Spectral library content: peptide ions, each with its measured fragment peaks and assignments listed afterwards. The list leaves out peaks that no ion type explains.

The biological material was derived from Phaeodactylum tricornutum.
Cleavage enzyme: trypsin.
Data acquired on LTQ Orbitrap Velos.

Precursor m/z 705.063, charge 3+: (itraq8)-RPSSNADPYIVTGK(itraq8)
-----
• m/z 136.075: 2 imm. Y
• m/z 233.129: 8 int. PY-CO
• m/z 261.123: 12 int. PY
• m/z 305.210: 6 intact tag
• m/z 374.206: 6 int. PYI
• m/z 376.151: 2 int. DPY
• m/z 423.738: 3 b5(2+)
• m/z 451.313: 9 y1
• m/z 459.255: 3 b6(2+)
• m/z 461.309: 3 b1
• m/z 507.765: 3 b7-H2O(2+)
• m/z 508.334: 25 y2
• m/z 516.770: 100 b7(2+)
• m/z 541.327: 2 y7(2+)
• m/z 565.296: 48 b8(2+)
• m/z 609.382: 43 y3
• m/z 637.817: 2 b9-H2O(2+)
• m/z 646.827: 50 b9(2+)
• m/z 703.369: 17 b10(2+)
• m/z 708.450: 38 y4
• m/z 752.904: 5 b11(2+)
• m/z 821.535: 14 y5
• m/z 846.472: 2 b5
• m/z 889.510: 2 a6
• m/z 917.505: 3 b6
• m/z 984.598: 3 y6
• m/z 1015.508: 2 b7-NH3
• m/z 1032.533: 39 b7
• m/z 1081.649: 11 y7
• m/z 1264.651: 4 a9
• m/z 1292.648: 12 b9
• m/z 1377.729: 2 a10
• m/z 1405.729: 3 b10
-----
ID confidence: very high

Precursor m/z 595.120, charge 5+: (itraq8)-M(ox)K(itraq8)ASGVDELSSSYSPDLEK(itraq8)
-----
• m/z 102.055: 14 imm. E
• m/z 136.076: 55 imm. Y
• m/z 300.119: 6 int. SPD
• m/z 305.210: 14 intact tag
• m/z 451.315: 100 y1
• m/z 453.267: 10 y5(2+)
• m/z 478.293: 8 b3(2+)
• m/z 562.350: 8 y2-H2O
• m/z 580.359: 26 y2
• m/z 599.854: 10 b6(2+)
• m/z 657.369: 19 b7(2+)
• m/z 693.448: 6 y3
• m/z 721.890: 66 b8(2+)
• m/z 778.433: 20 b9(2+)
• m/z 821.941: 11 b10(2+)
• m/z 905.522: 12 y5
• m/z 1034.024: 7 b14(2+)
-----
ID confidence: very high

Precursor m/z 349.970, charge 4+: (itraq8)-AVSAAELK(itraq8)
-----
• m/z 102.055: 18 imm. E
• m/z 131.081: 15 int. SA-CO
• m/z 143.081: 8 int. AA
• m/z 159.076: 17 int. SA
• m/z 173.092: 11 int. AE-CO
• m/z 201.087: 23 int. AE
• m/z 226.160: 9 y1(2+)
• m/z 230.113: 11 int. SAA
• m/z 272.125: 6 int. AAE
• m/z 282.704: 17 y2(2+)
• m/z 305.210: 13 intact tag
• m/z 314.171: 4 int. AEL
• m/z 338.219: 4 y3-H2O(2+)
• m/z 348.251: 4 a1
• m/z 359.156: 8 int. SAAE
• m/z 376.246: 92 b1
• m/z 382.744: 5 y4(2+)
• m/z 433.307: 5 y1-H2O
• m/z 447.321: 4 a2
• m/z 451.315: 100 y1
• m/z 475.315: 28 b2
• m/z 544.336: 20 b3-H2O
• m/z 562.348: 15 b3
• m/z 564.398: 43 y2
• m/z 633.383: 23 b4
• m/z 675.435: 5 y3-H2O
• m/z 693.443: 11 y3
• m/z 704.422: 13 b5
• m/z 764.479: 7 y4
-----
ID confidence: very high

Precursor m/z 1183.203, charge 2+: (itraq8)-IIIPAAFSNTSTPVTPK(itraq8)
-----
• m/z 141.100: 6 int. PA-CO
• m/z 169.098: 4 int. PA
• m/z 169.133: 2 int. PV-CO
• m/z 197.128: 2 int. PV
• m/z 216.097: 2 int. NT
• m/z 240.134: 9 int. PAA
• m/z 305.211: 22 intact tag
• m/z 390.299: 14 a1
• m/z 418.294: 100 b1
• m/z 450.195: 2 int. FSNT
• m/z 451.316: 11 y1
• m/z 503.383: 7 a2
• m/z 531.378: 75 b2
• m/z 548.368: 47 y2
• m/z 588.272: 2 int. PAAFSN
• m/z 616.467: 6 a3
• m/z 644.462: 32 b3
• m/z 649.415: 10 y3
• m/z 812.553: 5 b5
• m/z 845.535: 13 y5
• m/z 883.593: 5 b6
• m/z 946.591: 3 y6
• m/z 1134.657: 2 y8
-----
ID confidence: very high

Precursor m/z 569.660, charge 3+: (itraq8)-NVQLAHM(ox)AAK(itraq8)
-----
• m/z 101.071: 4 imm. Q
• m/z 110.071: 62 imm. H
• m/z 407.247: 18 y5-CH4SO(2+)
• m/z 419.252: 19 b1
• m/z 439.245: 16 y5(2+)
• m/z 451.316: 18 y1
• m/z 484.283: 32 b6(2+)
• m/z 490.327: 6 a2
• m/z 518.321: 16 b2
• m/z 522.353: 23 y2
• m/z 548.328: 100 precursor-CH4SO(3+)
• m/z 557.798: 14 b7(2+)
• m/z 593.388: 40 y3
• m/z 646.378: 35 b3
• m/z 676.425: 32 y4-CH4SO
• m/z 740.427: 16 y4
• m/z 759.465: 25 b4
• m/z 813.484: 12 b5-NH3
• m/z 830.501: 61 b5
-----
ID confidence: high

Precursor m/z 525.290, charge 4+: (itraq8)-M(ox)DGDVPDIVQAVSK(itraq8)
-----
• m/z 101.070: 6 imm. Q
• m/z 187.108: 7 int. VS
• m/z 213.087: 20 int. PD
• m/z 228.134: 8 int. VQ
• m/z 269.677: 10 y2(2+)
• m/z 305.209: 21 intact tag
• m/z 319.212: 5 y3(2+)
• m/z 326.169: 17 int. PDI
• m/z 425.240: 8 int. VPDI
• m/z 451.316: 99 y1
• m/z 452.247: 17 b1
• m/z 538.347: 100 y2
• m/z 624.337: 25 int. PDIVQA
• m/z 630.875: 31 y9(2+)
• m/z 637.421: 20 y3
• m/z 708.453: 21 y4
• m/z 739.320: 69 b4
• m/z 836.511: 14 y5
• m/z 838.389: 44 b5
• m/z 1050.468: 14 b7
• m/z 1163.547: 5 b8
-----
ID confidence: very high